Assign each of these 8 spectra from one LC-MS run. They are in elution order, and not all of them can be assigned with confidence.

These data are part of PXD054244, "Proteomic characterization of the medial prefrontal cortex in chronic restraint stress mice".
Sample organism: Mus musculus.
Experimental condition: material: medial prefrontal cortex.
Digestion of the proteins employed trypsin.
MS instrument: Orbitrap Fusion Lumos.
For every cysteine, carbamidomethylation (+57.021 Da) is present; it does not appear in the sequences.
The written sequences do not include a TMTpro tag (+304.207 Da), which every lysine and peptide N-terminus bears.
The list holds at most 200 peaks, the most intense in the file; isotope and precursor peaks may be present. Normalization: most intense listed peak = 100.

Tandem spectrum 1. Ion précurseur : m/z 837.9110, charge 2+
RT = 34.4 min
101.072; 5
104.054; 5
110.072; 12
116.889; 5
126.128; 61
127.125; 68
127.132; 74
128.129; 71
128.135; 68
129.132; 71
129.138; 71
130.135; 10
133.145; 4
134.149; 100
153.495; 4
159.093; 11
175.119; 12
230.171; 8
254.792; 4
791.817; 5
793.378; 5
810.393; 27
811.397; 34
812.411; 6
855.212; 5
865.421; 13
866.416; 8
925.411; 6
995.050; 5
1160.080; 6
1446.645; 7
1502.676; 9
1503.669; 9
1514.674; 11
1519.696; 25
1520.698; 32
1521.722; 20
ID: STQEDWQSFSR, strong, 90%
Elemental formula: C66[13C]7H108N18[15N]2O25 | Error: +6.2 ppm | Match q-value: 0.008 | Protein: Rho guanine nucleotide exchange factor 12 (Arhgef12, Q8R4H2) | Location: 1273-1283 | Species: Mus musculus | Observed mass: 1673.807 Da
Explained peaks: 134.149 -> tag reporter, 127.132 -> tag reporter, 129.138 -> tag reporter, 129.132 -> tag reporter, 128.129 -> tag reporter, 128.135 -> tag reporter, 127.125 -> tag reporter, 126.128 -> tag reporter, 810.393 -> y(6), 865.421 -> b(5), 175.119 -> y(1), 159.093 -> W immonium, 130.135 -> tag reporter, 925.411 -> y(7), 101.072 -> Q immonium, 793.378 -> y(6)-17, 133.145 -> tag reporter

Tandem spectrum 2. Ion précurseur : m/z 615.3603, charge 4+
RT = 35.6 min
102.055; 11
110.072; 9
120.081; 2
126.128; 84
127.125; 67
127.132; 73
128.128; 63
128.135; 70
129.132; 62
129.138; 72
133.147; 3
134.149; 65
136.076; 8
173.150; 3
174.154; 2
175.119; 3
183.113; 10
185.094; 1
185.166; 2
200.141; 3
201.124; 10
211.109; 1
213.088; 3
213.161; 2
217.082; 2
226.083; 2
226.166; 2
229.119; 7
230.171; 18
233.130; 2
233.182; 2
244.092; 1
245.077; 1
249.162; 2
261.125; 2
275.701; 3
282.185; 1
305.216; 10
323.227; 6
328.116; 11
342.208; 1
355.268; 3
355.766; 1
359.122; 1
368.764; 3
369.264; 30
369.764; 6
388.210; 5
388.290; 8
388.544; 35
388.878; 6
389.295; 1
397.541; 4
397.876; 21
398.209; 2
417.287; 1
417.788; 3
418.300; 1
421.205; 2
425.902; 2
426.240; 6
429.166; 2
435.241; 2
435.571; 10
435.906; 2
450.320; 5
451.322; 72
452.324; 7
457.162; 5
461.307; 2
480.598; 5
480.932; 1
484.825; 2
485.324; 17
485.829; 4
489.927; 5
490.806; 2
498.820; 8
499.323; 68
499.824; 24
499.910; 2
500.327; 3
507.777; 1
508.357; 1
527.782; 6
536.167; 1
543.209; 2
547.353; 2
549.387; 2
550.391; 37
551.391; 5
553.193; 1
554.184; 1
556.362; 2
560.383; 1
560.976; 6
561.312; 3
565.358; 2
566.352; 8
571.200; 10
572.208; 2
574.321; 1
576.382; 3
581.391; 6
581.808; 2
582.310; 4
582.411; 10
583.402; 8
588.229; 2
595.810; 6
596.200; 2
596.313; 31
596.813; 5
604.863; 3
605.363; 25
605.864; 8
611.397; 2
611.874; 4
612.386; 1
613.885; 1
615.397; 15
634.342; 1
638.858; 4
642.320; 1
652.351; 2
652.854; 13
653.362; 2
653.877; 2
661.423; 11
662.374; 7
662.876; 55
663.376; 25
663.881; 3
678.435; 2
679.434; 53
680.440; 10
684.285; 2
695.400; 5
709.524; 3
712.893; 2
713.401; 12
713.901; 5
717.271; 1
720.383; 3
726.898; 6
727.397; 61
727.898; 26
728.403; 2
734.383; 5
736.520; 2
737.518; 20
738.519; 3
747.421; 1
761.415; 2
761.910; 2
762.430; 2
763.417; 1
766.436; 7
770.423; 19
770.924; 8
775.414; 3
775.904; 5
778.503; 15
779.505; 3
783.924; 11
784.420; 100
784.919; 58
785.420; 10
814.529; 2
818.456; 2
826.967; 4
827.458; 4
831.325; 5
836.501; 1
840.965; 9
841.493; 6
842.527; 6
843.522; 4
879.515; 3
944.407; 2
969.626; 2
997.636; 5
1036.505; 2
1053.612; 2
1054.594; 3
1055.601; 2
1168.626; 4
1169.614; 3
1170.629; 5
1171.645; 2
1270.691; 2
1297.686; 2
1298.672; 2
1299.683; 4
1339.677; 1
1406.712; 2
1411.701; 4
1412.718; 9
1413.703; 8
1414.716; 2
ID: KPYPDDENLVEVK, very strong, 99%
Elemental formula: C93[13C]21H183N19[15N]6O33 | Error: +7.5 ppm | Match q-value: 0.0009 | Protein: Puromycin-sensitive aminopeptidase (Npepps, Q11011) | Location: 223-235 | Species: Mus musculus | Observed mass: 2457.412 Da
Explained peaks: 784.420 -> b(8)(2+), 126.128 -> tag reporter, 127.132 -> tag reporter, 451.322 -> y(1), 129.138 -> tag reporter, 128.135 -> tag reporter, 499.323 -> b(3)(2+), 127.125 -> tag reporter, 134.149 -> tag reporter, 128.128 -> tag reporter, 129.132 -> tag reporter, 727.397 -> b(7)(2+), 784.919 -> b(8)(2+)+i, 662.876 -> b(6)(2+), 679.434 -> y(3), 550.391 -> y(2), 369.264 -> b(1)(2+), 727.898 -> b(7)(2+)+i, 663.376 -> b(6)(2+)+i, 605.363 -> b(5)(2+), 499.824 -> b(3)(2+)+i, 737.518 -> b(1), 778.503 -> y(4), 661.423 -> y(3)-18, 328.116 -> internal PDD, 102.055 -> E immonium, 680.440 -> y(3)+i, 571.200 -> internal PDDEN, 201.124 -> internal VE-28, 785.420 -> b(8)(2+)+2i, 305.216 -> whole tag, 840.965 -> b(9)(2+), 605.864 -> b(5)(2+)+i, 136.076 -> Y immonium, 229.119 -> internal VE, 452.324 -> y(1)+i, 369.764 -> b(1)(2+)+i, 457.162 -> internal PDDE, 997.636 -> b(3), 551.391 -> y(2)+i, 775.904 -> b(8)-17(2+), 417.788 -> b(2)(2+), 738.519 -> b(1)+i, 779.505 -> y(4)+i, 500.327 -> b(3)(2+)+2i, 133.147 -> tag reporter, 663.881 -> b(6)(2+)+2i, 775.414 -> b(8)-18(2+), 213.088 -> internal PD, 709.524 -> a(1), 275.701 -> y(2)(2+), 728.403 -> b(7)(2+)+2i, 185.166 -> internal LV-28, 213.161 -> internal LV, 572.208 -> internal PDDEN+i, 684.285 -> internal PDDENL, 588.229 -> internal PYPDD, 226.166 -> y(1)(2+), 653.877 -> b(6)-18(2+), 490.806 -> b(3)-17(2+), 217.082 -> internal DE-28, 226.083 -> internal EN-18, 261.125 -> internal PY, 233.130 -> internal PY-28, 211.109 -> internal VE-18, 359.122 -> internal DEN, 245.077 -> internal DE, 717.271 -> internal PYPDDE, 244.092 -> internal EN, 185.094 -> internal PD-28

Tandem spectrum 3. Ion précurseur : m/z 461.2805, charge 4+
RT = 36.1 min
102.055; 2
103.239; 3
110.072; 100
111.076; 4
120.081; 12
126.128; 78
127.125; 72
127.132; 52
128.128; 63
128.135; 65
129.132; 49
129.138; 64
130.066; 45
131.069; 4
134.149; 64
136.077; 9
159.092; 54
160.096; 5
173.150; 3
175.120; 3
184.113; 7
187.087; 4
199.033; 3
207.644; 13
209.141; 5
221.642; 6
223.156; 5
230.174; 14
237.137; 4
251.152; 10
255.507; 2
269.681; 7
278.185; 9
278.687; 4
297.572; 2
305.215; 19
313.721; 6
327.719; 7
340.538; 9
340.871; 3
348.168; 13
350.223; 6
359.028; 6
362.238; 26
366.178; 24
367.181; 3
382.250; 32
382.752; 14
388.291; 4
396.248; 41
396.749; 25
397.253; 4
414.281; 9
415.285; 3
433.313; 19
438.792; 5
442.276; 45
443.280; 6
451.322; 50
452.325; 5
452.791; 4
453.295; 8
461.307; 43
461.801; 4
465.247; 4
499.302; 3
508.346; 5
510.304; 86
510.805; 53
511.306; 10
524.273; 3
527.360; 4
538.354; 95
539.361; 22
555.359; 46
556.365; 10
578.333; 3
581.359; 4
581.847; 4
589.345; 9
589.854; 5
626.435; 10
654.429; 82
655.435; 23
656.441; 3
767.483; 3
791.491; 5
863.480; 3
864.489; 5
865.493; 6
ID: HLVHLDWVSK, very strong, 99%
Elemental formula: C74[13C]14H138N18[15N]4O20 | Error: +6.5 ppm | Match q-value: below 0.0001 | Protein: DmX-like protein 2 (Dmxl2, Q8BPN8) | Location: 1168-1177 | Species: Mus musculus | Observed mass: 1841.093 Da
Explained peaks: 110.072 -> H immonium, 538.354 -> y(2), 510.304 -> b(6)(2+), 654.429 -> b(3), 126.128 -> tag reporter, 127.125 -> tag reporter, 128.135 -> tag reporter, 134.149 -> tag reporter, 129.138 -> tag reporter, 128.128 -> tag reporter, 159.092 -> W immonium, 510.805 -> b(6)(2+)+i, 127.132 -> tag reporter, 451.322 -> y(1), 129.132 -> tag reporter, 555.359 -> b(2), 442.276 -> b(1), 396.248 -> b(4)(2+), 396.749 -> b(4)(2+)+i, 366.178 -> internal HLD, 655.435 -> b(3)+i, 539.361 -> y(2)+i, 305.215 -> whole tag, 433.313 -> y(1)-18, 556.365 -> b(2)+i, 511.306 -> b(6)(2+)+2i, 251.152 -> internal HL, 626.435 -> a(3), 278.185 -> b(2)(2+), 414.281 -> a(1), 340.538 -> b(6)(3+), 269.681 -> y(2)(2+), 327.719 -> b(3)(2+), 221.642 -> b(1)(2+), 350.223 -> internal LVH, 443.280 -> b(1)+i, 209.141 -> internal VH-28, 452.325 -> y(1)+i, 223.156 -> internal HL-28, 160.096 -> W immonium+i, 791.491 -> b(4), 111.076 -> H immonium+i, 397.253 -> b(4)(2+)+2i, 278.687 -> b(2)(2+)+i, 527.360 -> a(2), 452.791 -> b(5)(2+), 465.247 -> internal VHLD, 237.137 -> internal VH, 656.441 -> b(3)+2i, 340.871 -> b(6)(3+)+i, 367.181 -> internal HLD+i, 415.285 -> a(1)+i

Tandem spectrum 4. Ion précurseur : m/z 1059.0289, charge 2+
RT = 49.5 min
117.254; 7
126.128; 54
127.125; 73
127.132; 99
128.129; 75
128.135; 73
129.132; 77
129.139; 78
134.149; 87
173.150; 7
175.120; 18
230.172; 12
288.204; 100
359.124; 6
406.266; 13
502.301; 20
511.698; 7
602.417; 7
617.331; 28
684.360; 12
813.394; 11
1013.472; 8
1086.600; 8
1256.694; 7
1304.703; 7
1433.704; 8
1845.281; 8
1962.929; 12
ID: TYDEMSLIQDDVDLR, very strong, 99%
Elemental formula: C84[13C]7H146N20[15N]2O33S | Error: +5.4 ppm | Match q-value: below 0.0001 | Protein: Transmembrane prolyl 4-hydroxylase (P4htm, Q8BG58) | Location: 385-399 | Species: Mus musculus | Observed mass: 2116.043 Da
Explained peaks: 288.204 -> y(2), 127.132 -> tag reporter, 134.149 -> tag reporter, 129.139 -> tag reporter, 129.132 -> tag reporter, 128.129 -> tag reporter, 128.135 -> tag reporter, 127.125 -> tag reporter, 126.128 -> tag reporter, 617.331 -> y(5), 502.301 -> y(4), 175.120 -> y(1), 406.266 -> b(1), 684.360 -> b(3), 813.394 -> b(4), 1086.600 -> y(9), 1433.704 -> y(12), 1013.472 -> b(6)-18, 359.124 -> internal QDD

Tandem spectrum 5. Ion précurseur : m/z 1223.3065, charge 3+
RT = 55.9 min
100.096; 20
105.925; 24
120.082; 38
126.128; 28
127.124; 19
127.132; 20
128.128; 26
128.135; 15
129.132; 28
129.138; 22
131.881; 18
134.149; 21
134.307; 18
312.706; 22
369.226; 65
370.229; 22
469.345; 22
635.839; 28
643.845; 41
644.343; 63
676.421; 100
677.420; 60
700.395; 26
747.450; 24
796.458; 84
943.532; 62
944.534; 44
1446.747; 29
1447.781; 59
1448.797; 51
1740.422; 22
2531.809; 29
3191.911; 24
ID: LSYGAFTNQIFASTSTDLPTSPTSEAPPLPPR, weak, 60%; alternatively another sequence or form, weak, 40%
Observed mass: 3666.898 Da
Explained peaks: 676.421 -> y(6), 796.458 -> b(5), 369.226 -> y(3), 943.532 -> b(6), 677.420 -> y(6)+i, 944.534 -> b(6)+i, 120.082 -> F immonium, 1446.747 -> y(14), 126.128 -> tag reporter, 129.132 -> tag reporter, 128.128 -> tag reporter, 747.450 -> y(7), 129.138 -> tag reporter, 370.229 -> y(3)+i, 134.149 -> tag reporter, 127.132 -> tag reporter, 127.124 -> tag reporter, 128.135 -> tag reporter

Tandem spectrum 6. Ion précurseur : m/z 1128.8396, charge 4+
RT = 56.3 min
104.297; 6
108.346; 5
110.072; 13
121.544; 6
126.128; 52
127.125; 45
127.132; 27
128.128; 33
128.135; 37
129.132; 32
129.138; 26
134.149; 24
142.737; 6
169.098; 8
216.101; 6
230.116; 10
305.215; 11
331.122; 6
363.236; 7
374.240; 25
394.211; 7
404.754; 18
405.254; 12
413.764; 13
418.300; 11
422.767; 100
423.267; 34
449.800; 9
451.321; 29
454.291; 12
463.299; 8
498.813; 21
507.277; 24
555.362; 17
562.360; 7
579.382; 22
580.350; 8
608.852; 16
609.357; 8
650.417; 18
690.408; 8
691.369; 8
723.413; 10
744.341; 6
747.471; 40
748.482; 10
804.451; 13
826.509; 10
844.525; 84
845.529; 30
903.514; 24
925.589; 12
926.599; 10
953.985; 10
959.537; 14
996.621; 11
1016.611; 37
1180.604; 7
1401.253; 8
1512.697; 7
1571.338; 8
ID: LHLGTVAYGLDSMDEVQSHIFSIYTQQSQDPPAQK, strong, 90%
Elemental formula: C188[13C]14H313N47[15N]4O63S | Error: +8.1 ppm | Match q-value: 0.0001 | Protein: Probable phospholipid-transporting ATPase IIA (Atp9a, O70228) | Location: 406-440 | Species: Mus musculus | Observed mass: 4511.329 Da
Explained peaks: 422.767 -> y(5)(2+), 844.525 -> y(5), 126.128 -> tag reporter, 127.125 -> tag reporter, 747.471 -> y(4), 128.135 -> tag reporter, 423.267 -> y(5)(2+)+i, 128.128 -> tag reporter, 129.132 -> tag reporter, 845.529 -> y(5)+i, 451.321 -> y(1), 127.132 -> tag reporter, 129.138 -> tag reporter, 374.240 -> y(4)(2+), 134.149 -> tag reporter, 579.382 -> y(2), 498.813 -> b(7)(2+), 404.754 -> b(5)-18(2+), 650.417 -> y(3), 555.362 -> b(2), 608.852 -> b(9)(2+), 110.072 -> H immonium, 413.764 -> b(5)(2+), 405.254 -> b(5)-18(2+)+i, 454.291 -> b(6)-18(2+), 925.589 -> b(6), 996.621 -> b(7), 305.215 -> whole tag, 418.300 -> b(1), 953.985 -> b(15)(2+), 826.509 -> b(5), 926.599 -> b(6)+i, 230.116 -> internal TQ, 463.299 -> b(6)(2+), 609.357 -> b(9)(2+)+i, 580.350 -> b(8)(2+), 169.098 -> internal PA, 394.211 -> internal PPAQ, 562.360 -> y(2)-17, 363.236 -> b(4)(2+), 216.101 -> internal QS

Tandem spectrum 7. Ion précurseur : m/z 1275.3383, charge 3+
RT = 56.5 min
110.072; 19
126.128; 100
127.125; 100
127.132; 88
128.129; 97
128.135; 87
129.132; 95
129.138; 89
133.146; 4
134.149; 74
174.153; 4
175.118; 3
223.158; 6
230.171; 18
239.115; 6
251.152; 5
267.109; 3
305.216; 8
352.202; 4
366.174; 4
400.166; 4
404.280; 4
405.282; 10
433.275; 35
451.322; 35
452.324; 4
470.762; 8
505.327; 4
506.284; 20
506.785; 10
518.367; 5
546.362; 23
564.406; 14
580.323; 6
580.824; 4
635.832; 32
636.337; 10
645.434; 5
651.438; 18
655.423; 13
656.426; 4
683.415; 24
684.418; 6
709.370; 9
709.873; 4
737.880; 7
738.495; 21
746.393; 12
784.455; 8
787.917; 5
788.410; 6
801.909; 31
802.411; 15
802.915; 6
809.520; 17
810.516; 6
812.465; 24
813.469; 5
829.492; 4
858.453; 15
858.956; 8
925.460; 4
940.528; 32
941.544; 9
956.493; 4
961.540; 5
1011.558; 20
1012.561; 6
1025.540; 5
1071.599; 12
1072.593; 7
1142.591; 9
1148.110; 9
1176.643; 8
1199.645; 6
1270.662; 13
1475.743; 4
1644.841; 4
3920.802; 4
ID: QLHEQAMQFGQLLTHLDTTQQMMASSLK, very strong, 99%
Elemental formula: C153[13C]14H273N41[15N]4O50S3 | Error: +5.6 ppm | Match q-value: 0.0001 | Protein: Dynactin subunit 2 (Dctn2, Q99KJ8) | Location: 339-366 | Species: Mus musculus | Observed mass: 3822.993 Da
Explained peaks: 126.128 -> tag reporter, 127.125 -> tag reporter, 128.129 -> tag reporter, 129.132 -> tag reporter, 129.138 -> tag reporter, 127.132 -> tag reporter, 128.135 -> tag reporter, 134.149 -> tag reporter, 433.275 -> b(1), 451.322 -> y(1), 635.832 -> b(8)(2+), 940.528 -> b(5), 801.909 -> b(11)(2+), 683.415 -> b(3), 812.465 -> b(4), 546.362 -> b(2), 506.284 -> b(6)(2+), 1011.558 -> b(6), 110.072 -> H immonium, 651.438 -> y(3), 809.520 -> y(5), 802.411 -> b(11)(2+)+i, 858.453 -> b(12)(2+), 564.406 -> y(2), 655.423 -> a(3), 1270.662 -> b(8), 1071.599 -> y(7), 405.282 -> a(1), 636.337 -> b(8)(2+)+i, 506.785 -> b(6)(2+)+i, 1142.591 -> b(7), 709.370 -> b(9)(2+), 1148.110 -> b(17)(2+), 858.956 -> b(12)(2+)+i, 470.762 -> b(5)(2+), 305.216 -> whole tag, 1072.593 -> y(7)+i, 737.880 -> b(10)(2+), 684.418 -> b(3)+i, 1012.561 -> b(6)+i, 239.115 -> internal TH, 223.158 -> internal LH-28, 802.915 -> b(11)(2+)+2i, 810.516 -> y(5)+i, 1199.645 -> y(8), 518.367 -> a(2), 813.469 -> b(4)+i, 1025.540 -> b(15)-17(2+), 251.152 -> internal LH, 1644.841 -> y(12), 656.426 -> a(3)+i, 133.146 -> tag reporter, 452.324 -> y(1)+i, 352.202 -> internal LTH, 709.873 -> b(9)(2+)+i, 267.109 -> internal HE

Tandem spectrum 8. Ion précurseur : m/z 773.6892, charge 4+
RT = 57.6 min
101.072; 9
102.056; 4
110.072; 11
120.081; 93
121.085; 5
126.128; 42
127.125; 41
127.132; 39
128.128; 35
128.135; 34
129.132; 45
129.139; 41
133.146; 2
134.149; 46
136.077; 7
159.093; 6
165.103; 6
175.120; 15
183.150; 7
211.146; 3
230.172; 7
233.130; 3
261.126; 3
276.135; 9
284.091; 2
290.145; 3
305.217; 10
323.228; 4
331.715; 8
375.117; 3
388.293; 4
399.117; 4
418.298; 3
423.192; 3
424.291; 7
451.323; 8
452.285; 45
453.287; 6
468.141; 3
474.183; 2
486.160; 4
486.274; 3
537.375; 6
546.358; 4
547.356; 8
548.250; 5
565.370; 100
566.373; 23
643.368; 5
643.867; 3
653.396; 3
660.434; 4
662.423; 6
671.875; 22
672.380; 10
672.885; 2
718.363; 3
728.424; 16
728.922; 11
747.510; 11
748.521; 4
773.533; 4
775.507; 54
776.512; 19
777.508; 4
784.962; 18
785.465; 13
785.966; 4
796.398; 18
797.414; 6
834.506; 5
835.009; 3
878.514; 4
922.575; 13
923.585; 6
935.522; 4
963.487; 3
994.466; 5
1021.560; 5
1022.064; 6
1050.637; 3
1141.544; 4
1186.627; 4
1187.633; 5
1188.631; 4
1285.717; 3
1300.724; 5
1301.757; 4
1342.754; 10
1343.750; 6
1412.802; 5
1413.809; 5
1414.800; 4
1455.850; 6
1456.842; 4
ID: FIPIFQGDDSVIIGGKPYVFDR, very strong, 99%
Elemental formula: C134[13C]14H225N29[15N]4O38 | Error: +7.7 ppm | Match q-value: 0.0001 | Observed mass: 3090.728 Da
Explained peaks: 565.370 -> b(2), 120.081 -> F immonium, 775.507 -> b(4), 134.149 -> tag reporter, 129.132 -> tag reporter, 452.285 -> b(1), 126.128 -> tag reporter, 127.125 -> tag reporter, 129.139 -> tag reporter, 127.132 -> tag reporter, 128.128 -> tag reporter, 128.135 -> tag reporter, 566.373 -> b(2)+i, 671.875 -> y(9)(2+), 776.512 -> b(4)+i, 784.962 -> y(11)(2+), 796.398 -> y(6), 728.424 -> y(10)(2+), 175.120 -> y(1), 922.575 -> b(5), 785.465 -> y(11)(2+)+i, 747.510 -> a(4), 728.922 -> y(10)(2+)+i, 672.380 -> y(9)(2+)+i, 1342.754 -> y(9), 305.217 -> whole tag, 276.135 -> internal FQ, 101.072 -> Q immonium, 547.356 -> b(2)-18, 183.150 -> internal IP-28, 136.077 -> Y immonium, 424.291 -> a(1), 1455.850 -> y(10), 923.585 -> b(5)+i, 453.287 -> b(1)+i, 662.423 -> b(3), 1022.064 -> y(16)(2+)+i, 1343.750 -> y(9)+i, 537.375 -> a(2), 121.085 -> F immonium+i, 1021.560 -> y(16)(2+), 643.368 -> y(8)(2+), 834.506 -> y(12)(2+), 785.966 -> y(11)(2+)+2i, 777.508 -> b(4)+2i, 935.522 -> y(14)(2+), 1456.842 -> y(10)+i, 835.009 -> y(12)(2+)+i, 375.117 -> internal GDDS, 1050.637 -> b(6), 211.146 -> internal IP, 261.126 -> internal PY, 1285.717 -> y(8), 486.274 -> internal PIFQ, 233.130 -> internal PY-28, 643.867 -> y(8)(2+)+i, 290.145 -> y(2), 672.885 -> y(9)(2+)+2i, 133.146 -> tag reporter